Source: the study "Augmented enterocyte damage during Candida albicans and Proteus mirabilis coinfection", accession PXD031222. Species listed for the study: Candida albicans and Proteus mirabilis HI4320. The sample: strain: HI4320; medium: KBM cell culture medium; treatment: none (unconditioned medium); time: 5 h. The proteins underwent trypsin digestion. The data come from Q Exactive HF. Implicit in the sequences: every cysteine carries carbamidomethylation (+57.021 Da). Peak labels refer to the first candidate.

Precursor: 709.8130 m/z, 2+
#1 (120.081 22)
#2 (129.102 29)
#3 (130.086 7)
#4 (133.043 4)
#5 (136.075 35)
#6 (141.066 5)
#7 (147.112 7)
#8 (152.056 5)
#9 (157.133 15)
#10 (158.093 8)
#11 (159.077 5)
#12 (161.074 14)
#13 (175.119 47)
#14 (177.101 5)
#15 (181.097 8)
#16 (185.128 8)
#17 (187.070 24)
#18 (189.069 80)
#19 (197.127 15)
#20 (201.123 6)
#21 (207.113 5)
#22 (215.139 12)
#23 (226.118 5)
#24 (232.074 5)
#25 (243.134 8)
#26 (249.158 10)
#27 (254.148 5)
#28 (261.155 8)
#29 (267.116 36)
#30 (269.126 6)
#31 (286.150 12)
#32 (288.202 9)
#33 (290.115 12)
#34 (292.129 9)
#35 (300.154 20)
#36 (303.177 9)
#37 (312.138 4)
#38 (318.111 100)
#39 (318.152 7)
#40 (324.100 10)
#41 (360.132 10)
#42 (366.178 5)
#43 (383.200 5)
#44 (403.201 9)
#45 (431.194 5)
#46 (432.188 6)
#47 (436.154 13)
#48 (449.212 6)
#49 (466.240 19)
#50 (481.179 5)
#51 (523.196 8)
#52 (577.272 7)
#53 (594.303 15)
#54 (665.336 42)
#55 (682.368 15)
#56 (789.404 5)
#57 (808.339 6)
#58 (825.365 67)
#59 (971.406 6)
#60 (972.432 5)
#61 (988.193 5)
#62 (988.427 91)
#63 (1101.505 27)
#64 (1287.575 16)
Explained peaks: 175.12 is y1 +R, 303.18 is y2 +Q, 466.24 is y3 +Y, 594.30 is y4 +Q, 665.34 is y5 +A, 825.37 is y6 +C, 988.43 is y7 +Y, 1101.51 is y8 +I, 1287.58 is y10 +GE, 189.07 is b2 +MG, 318.11 is b3 +E, 431.19 is b4 +I, 158.09 is y1-NH3, 286.15 is y2-NH3, 449.21 is y3-NH3, 577.27 is y4-NH3, 808.34 is y6-NH3, 971.41 is y7-NH3, 161.07 is a2, 290.12 is a3, 403.20 is a4, 159.08 is internal GE-CO, 187.07 is internal GE, 215.14 is internal EI-CO, 232.07 is internal CA, 243.13 is internal EI, 292.13 is internal QY, 300.15 is internal GEI, 324.10 is internal YC, 360.13 is internal CAQ, 523.20 is internal YCAQ, 133.04 is imm C(cam), 136.08 is imm Y
Proposed peptide: MGEIYCAQYQR [near certain, 99%]
Modified residues: only the fixed ones
Chemical formula: C60H91N17O19S2
Monoisotopic mass: 1417.6119 Da
Precursor mass error: -0.3 ppm
Intensity explained: 72%
Protein: tRNA threonylcarbamoyladenosine biosynthesis protein TsaB (rpf, B4EVV1)
Position in protein: 121-131
Precursor neutral mass: 1417.611 Da
Order not fixed by the main ion series: none